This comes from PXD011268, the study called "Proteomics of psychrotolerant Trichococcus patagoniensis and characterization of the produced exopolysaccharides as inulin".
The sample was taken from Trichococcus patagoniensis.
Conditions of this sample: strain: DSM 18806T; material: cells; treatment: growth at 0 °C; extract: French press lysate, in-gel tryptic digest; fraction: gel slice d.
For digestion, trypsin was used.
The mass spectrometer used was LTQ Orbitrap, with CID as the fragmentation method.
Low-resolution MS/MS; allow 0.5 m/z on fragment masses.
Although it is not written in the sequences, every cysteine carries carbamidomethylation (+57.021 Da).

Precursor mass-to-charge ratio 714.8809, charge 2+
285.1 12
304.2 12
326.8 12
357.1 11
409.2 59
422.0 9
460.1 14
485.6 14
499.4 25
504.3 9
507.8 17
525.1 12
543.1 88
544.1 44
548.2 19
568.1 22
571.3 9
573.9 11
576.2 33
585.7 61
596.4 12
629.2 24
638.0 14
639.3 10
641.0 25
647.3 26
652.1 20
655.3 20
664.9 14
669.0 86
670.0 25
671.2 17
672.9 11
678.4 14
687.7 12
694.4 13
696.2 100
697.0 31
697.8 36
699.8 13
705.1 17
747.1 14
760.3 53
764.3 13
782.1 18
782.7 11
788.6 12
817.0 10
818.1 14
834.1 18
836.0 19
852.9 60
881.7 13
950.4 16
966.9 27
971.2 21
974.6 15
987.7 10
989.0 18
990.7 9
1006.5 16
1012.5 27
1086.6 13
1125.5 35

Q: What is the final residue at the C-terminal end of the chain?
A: Arginine, written R.

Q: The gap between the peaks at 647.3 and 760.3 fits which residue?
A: The spacing of 113.0 matches leucine or isoleucine (L/I), whose residue mass is 113.1.

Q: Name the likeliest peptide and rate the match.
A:
  DNIVNIIANSAER - 0.99

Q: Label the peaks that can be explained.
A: 304.2 -> y2; 576.2 -> y5; 647.3 -> y6; 760.3 -> y7; 1086.6 -> y10; 1125.5 -> b11; 357.1 -> y3-H2O; 629.2 -> y6-H2O; 764.3 -> b7-H2O; 950.4 -> b9-NH3

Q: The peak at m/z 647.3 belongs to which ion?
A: At m/z 647.3: y6, corresponding to the last 6 residues (ANSAER), charge 1+.

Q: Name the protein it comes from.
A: ATP synthase epsilon chain (atpC, A0A2T5IN52), residues 75 to 87.

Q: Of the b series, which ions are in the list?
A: b11.

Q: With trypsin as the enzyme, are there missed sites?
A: Zero missed sites.